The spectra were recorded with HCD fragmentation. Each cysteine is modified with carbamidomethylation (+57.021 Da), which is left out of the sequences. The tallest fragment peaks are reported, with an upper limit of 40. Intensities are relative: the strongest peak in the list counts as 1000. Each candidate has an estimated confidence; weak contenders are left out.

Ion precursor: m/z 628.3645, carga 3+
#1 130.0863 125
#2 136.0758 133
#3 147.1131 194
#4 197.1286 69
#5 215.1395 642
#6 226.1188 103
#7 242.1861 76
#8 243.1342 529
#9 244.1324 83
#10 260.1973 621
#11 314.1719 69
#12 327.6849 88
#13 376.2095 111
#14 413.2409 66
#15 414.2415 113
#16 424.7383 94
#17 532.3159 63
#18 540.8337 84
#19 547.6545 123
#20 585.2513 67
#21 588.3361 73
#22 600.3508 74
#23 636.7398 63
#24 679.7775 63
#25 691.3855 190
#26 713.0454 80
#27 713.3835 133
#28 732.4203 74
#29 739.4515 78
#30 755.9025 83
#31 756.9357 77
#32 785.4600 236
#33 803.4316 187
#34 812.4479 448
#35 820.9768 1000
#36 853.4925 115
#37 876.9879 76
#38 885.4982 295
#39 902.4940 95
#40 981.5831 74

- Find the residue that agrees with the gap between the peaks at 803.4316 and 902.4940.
  The step is 99.0624; valine (V) has residue mass 99.0684 and matches it.

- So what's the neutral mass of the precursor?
  The expression (m/z − 1.00728) × 3 evaluates to 1882.072 Da.

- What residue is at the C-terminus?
  Lysine, i.e. K.

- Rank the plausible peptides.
  LEAGLNRVKVSQAAADLK
Match probability: 99%

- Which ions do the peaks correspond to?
  820.9768 y16++
215.1395 a2
260.1973 y2
243.1342 b2
812.4479 b16++
885.4982 y17++
785.4600 y15++
147.1131 y1
803.4316 y8
130.0863 y1-NH3
547.6545 y16+++
853.4925 b8
902.4940 y9
540.8337 b10++
876.9879 y17-NH3++
242.1861 y2-H2O
981.5831 b9
588.3361 y6
314.1719 b3
532.3159 b10-NH3++